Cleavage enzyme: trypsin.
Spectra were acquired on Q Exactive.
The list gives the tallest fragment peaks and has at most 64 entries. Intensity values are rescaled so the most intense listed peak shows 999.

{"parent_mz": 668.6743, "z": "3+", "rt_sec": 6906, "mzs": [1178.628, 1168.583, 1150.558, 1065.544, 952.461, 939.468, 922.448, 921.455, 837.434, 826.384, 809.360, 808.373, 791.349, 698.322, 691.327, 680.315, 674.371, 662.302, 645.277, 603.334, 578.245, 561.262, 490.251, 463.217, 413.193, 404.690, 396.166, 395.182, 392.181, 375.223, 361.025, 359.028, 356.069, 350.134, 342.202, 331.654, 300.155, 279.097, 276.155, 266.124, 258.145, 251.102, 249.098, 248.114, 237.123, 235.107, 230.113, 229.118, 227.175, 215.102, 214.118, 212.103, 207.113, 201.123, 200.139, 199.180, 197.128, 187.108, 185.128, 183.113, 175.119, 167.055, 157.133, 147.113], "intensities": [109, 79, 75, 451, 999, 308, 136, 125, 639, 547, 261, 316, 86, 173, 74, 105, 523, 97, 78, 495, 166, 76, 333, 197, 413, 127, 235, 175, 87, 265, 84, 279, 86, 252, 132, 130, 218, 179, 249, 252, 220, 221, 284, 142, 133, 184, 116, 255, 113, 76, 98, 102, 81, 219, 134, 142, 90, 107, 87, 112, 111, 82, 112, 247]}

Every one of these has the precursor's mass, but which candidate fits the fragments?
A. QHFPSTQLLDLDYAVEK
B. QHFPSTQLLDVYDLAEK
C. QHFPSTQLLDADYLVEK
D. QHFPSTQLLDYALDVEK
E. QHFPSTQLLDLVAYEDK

D.

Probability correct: 0.99
Ion assignments:
147.11,y1
276.16,y2
375.22,y3
490.25,y4
603.33,y5
674.37,y6
837.43,y7
952.46,y8
1065.54,y9
1178.63,y10
266.12,b2
413.19,b3
698.32,b6
826.38,b7
939.47,b8
258.15,y2-H2O
248.11,b2-H2O
249.10,b2-NH3
395.18,b3-H2O
396.17,b3-NH3
680.32,b6-H2O
808.37,b7-H2O
809.36,b7-NH3
404.69,b7-H2O²⁺
921.46,b8-H2O
922.45,b8-NH3
1150.56,b10-NH3
157.13,int(AL-CO)
185.13,int(AL)
187.11,int(DV-CO)
199.18,int(LL-CO)
201.12,int(LD-CO)
207.11,int(YA-CO)
212.10,int(TQ-H2O)
215.10,int(DV)
227.18,int(LL)
229.12,int(LD)
230.11,int(TQ)
235.11,int(YA)
251.10,int(DY-CO)
279.10,int(DY)
300.16,int(ALD)
342.20,int(LLD)
350.13,int(DYA)
392.18,int(LDY)
463.22,int(LDYA)